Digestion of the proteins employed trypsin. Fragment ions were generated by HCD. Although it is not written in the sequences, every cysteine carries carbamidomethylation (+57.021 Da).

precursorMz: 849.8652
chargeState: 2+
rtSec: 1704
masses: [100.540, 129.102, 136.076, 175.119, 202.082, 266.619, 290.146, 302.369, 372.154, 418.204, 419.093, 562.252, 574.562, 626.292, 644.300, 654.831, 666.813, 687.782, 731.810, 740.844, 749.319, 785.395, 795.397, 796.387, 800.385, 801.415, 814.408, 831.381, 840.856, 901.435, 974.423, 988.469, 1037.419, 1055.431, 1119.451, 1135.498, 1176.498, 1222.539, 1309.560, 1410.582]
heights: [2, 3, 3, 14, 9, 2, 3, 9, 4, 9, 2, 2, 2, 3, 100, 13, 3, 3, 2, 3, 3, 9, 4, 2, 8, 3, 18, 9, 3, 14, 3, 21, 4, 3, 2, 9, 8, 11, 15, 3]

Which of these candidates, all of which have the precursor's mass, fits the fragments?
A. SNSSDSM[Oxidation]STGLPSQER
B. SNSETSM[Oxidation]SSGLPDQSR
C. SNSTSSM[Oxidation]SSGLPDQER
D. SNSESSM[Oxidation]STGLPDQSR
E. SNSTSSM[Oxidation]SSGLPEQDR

(E)
b and y ions matched: 3 for A, 3 for B, 11 for C, 3 for D and 13 for E.

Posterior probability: 99%
Fragment annotation: 175.119 -> y1+; 202.082 -> b2+; 290.146 -> y2+; 372.154 -> b4-H2O+; 418.204 -> y3+; 626.292 -> y5-H2O+; 644.300 -> y5+; 749.319 -> y14++; 796.387 -> y7-H2O+; 814.408 -> y7+; 840.856 -> prec-H2O++; 901.435 -> y8+; 988.469 -> y9+; 1037.419 -> b11-H2O+; 1055.431 -> b11+; 1135.498 -> y10+; 1222.539 -> y11+; 1309.560 -> y12+